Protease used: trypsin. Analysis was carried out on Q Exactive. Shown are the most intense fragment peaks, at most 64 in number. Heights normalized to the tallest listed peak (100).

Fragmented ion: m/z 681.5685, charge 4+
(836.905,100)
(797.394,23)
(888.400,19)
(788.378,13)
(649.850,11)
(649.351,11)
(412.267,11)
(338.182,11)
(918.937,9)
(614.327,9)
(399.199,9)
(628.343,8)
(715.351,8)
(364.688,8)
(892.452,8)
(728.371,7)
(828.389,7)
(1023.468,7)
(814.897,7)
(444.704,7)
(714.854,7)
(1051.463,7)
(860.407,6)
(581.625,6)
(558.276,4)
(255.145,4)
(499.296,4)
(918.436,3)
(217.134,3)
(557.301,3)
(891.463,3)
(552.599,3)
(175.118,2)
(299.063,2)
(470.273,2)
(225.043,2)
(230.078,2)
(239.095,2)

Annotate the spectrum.
ion	m/z
y1 +R	175.118
y4 +PTP	470.273
y5 +S	557.301
y6 +A	628.343
y13 2+	714.854
y14 2+ +F	788.378
y15 2+ +P	836.905
y15 3+	558.276
y16 2+ +Y	918.436
b4	412.267
b5 +S	499.296
b6 +D	614.327
b7 +N	728.371
b7 2+	364.688
b8 +C[Carbamidomethyl]	888.400
b8 2+	444.704
b9 +Y	1051.463
y2-NH3	255.145
y15-NH3 2+	828.389
a8	860.407
a9	1023.468
int(DN)	230.078
y13 2+ M+1	715.351

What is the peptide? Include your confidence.
RGVVSDNC[Carbamidomethyl]YPFSGREQNEASPTPR, 0.99